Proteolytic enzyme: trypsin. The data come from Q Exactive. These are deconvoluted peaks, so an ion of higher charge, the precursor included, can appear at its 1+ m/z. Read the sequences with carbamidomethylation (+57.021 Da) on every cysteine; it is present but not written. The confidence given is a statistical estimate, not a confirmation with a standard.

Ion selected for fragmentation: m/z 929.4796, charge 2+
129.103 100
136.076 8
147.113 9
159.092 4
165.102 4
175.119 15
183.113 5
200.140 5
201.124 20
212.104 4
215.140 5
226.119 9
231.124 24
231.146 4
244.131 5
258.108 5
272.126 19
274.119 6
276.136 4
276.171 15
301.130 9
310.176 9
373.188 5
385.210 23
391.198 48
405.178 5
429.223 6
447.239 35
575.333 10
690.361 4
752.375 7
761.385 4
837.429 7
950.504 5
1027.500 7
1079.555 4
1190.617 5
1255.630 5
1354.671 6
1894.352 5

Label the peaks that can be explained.
147.11: y1 +K
310.18: y2 +Y
447.24: y3 +H
575.33: y4 +K
690.36: y5 +D
837.43: y6 +F
950.50: y7 +I
1079.56: y8 +E
1354.67: y10 +FQ
276.17: b2 +FK
391.20: b3 +D
129.10: y1-H2O
429.22: y3-H2O
373.19: b3-H2O
405.18: internal FQE
136.08: imm. Y

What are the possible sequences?
FKDIFQEIFDKHYK (99%)

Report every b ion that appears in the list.
b2 and b3.

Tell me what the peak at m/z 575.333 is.
The ion y4 gives the peak at m/z 575.333; it corresponds to the last 4 residues (KHYK), charge 1+.